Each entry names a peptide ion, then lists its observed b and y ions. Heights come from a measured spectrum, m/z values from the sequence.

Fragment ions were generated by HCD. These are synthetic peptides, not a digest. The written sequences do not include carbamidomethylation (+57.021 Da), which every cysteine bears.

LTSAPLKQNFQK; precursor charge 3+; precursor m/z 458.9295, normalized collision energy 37
- 147.113 [410] "y1"
- 215.139 [300] "b2"
- 275.171 [160] "y2"
- 396.722 [130] "y6++"
- 422.240 [170] "y3"
- 453.264 [140] "y7++"
- 501.790 [999] "y8++"
- 536.283 [360] "y4"
- 537.309 [150] "y9++"
- 580.825 [40] "y10++"
- 631.349 [70] "y11++"
- 664.341 [509] "y5"
- 792.436 [849] "y6"
- 905.520 [440] "y7"
- 1002.573 [519] "y8"
- 1073.610 [50] "y9"

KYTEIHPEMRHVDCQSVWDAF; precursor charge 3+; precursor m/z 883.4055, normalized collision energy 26
- 166.086 [534] "y1"
- 237.123 [342] "y2"
- 292.166 [68] "b2"
- 352.150 [41] "y3"
- 538.230 [137] "y4"
- 635.340 [109] "b5"
- 643.322 [41] "b10++"
- 760.341 [55] "y12++"
- 761.385 [137] "b12++"
- 772.399 [287] "b6"
- 818.899 [219] "b13++"
- 898.914 [55] "b14++"
- 938.909 [82] "y15++"
- 962.943 [205] "b15++"
- 1006.459 [424] "b16++"
- 1007.438 [82] "y16++"
- 1055.994 [999] "b17++"
- 1149.033 [274] "b18++"
- 1179.026 [109] "y19++"
- 1206.547 [383] "b19++"
- 1242.065 [178] "b20++"

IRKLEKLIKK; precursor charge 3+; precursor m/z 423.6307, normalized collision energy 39
- 147.113 [999] "y1"
- 256.189 [160] "b4++"
- 270.192 [450] "b2"
- 275.208 [410] "y2"
- 320.711 [40] "b5++"
- 384.758 [370] "b6++"
- 388.292 [190] "y3"
- 398.287 [619] "b3"
- 441.300 [609] "b7++"
- 497.842 [160] "b8++"
- 501.376 [220] "y4"
- 511.371 [200] "b4"
- 629.471 [120] "y5"
- 640.414 [599] "b5"
- 758.513 [50] "y6"
- 768.509 [460] "b6"
- 871.598 [40] "y7"
- 881.593 [300] "b7"
- 994.677 [80] "b8"

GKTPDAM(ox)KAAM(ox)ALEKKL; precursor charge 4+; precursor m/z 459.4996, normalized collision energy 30
- 132.102 [140] "y1"
- 186.124 [769] "b2"
- 194.650 [20] "y3++"
- 250.129 [10] "b5++"
- 259.171 [20] "y4++"
- 260.197 [250] "y2"
- 287.171 [280] "b3"
- 315.713 [40] "y5++"
- 351.231 [30] "y6++"
- 373.558 [30] "y10+++"
- 378.848 [40] "b11+++"
- 384.224 [20] "b4"
- 388.292 [150] "y3"
- 422.570 [30] "y11+++"
- 424.749 [60] "y7++"
- 446.249 [280] "y12+++"
- 458.731 [20] "b9++"
- 484.591 [40] "y13+++"
- 494.250 [100] "b10++"
- 495.786 [170] "y9++"
- 499.251 [90] "b5"
- 516.942 [999] "y14+++"
- 550.625 [679] "y15+++"
- 559.834 [170] "y10++"
- 567.768 [50] "b11++"
- 568.632 [80] "b16+++"
- 603.286 [100] "b12++"
- 630.419 [100] "y5"
- 633.351 [60] "y11++"
- 668.870 [80] "y12++"
- 701.456 [100] "y6"
- 726.383 [190] "y13++"
- 774.910 [60] "y14++"
- 848.491 [20] "y7"
- 990.565 [10] "y9"

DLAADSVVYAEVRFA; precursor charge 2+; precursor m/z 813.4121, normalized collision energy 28
- 229.118 [569] "b2"
- 300.155 [649] "b3"
- 371.193 [240] "b4"
- 486.219 [130] "b5"
- 573.251 [150] "b6"
- 672.320 [130] "b7"
- 692.373 [330] "y6"
- 695.354 [20] "b13++"
- 771.388 [110] "b8"
- 855.436 [849] "y7"
- 934.452 [40] "b9"
- 954.504 [999] "y8"
- 1053.573 [260] "y9"
- 1140.605 [260] "y10"
- 1255.632 [360] "y11"
- 1326.669 [200] "y12"
- 1397.706 [100] "y13"

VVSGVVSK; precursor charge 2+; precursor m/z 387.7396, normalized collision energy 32
- 147.113 [140] "y1"
- 199.144 [250] "b2"
- 234.145 [639] "y2"
- 333.213 [390] "y3"
- 343.198 [230] "b4"
- 432.282 [60] "y4"
- 489.303 [100] "y5"
- 576.335 [999] "y6"
- 675.404 [270] "y7"

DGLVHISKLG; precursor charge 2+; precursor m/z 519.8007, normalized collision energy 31
- 173.056 [80] "b2"
- 189.123 [490] "y2"
- 286.140 [999] "b3"
- 317.218 [120] "y3"
- 327.700 [470] "y6++"
- 377.235 [490] "y7++"
- 385.208 [120] "b4"
- 404.250 [410] "y4"
- 425.743 [180] "b8++"
- 433.777 [110] "y8++"
- 462.287 [410] "y9++"
- 482.285 [599] "b9++"
- 517.334 [350] "y5"
- 522.267 [440] "b5"
- 635.351 [420] "b6"
- 654.393 [839] "y6"
- 722.383 [330] "b7"
- 753.462 [230] "y7"
- 850.478 [360] "b8"

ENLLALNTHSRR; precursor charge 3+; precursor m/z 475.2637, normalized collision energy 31
- 175.119 [70] "y1"
- 244.093 [90] "b2"
- 328.683 [10] "y5++"
- 357.177 [30] "b3"
- 385.704 [60] "y6++"
- 442.246 [240] "y7++"
- 477.765 [999] "y8++"
- 534.307 [649] "y9++"
- 590.849 [280] "y10++"
- 647.871 [60] "y11++"

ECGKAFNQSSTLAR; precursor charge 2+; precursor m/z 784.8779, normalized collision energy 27
- 175.119 [133] "y1"
- 246.156 [133] "y2"
- 290.081 [200] "b2"
- 475.197 [67] "b4"
- 546.234 [200] "b5"
- 547.320 [67] "y5"
- 611.831 [200] "y11++"
- 634.352 [266] "y6"
- 640.341 [466] "y12++"
- 693.302 [133] "b6"
- 720.357 [400] "y13++"
- 762.410 [200] "y7"
- 876.453 [533] "y8"
- 1023.522 [666] "y9"
- 1094.559 [999] "y10"
- 1279.675 [200] "y12"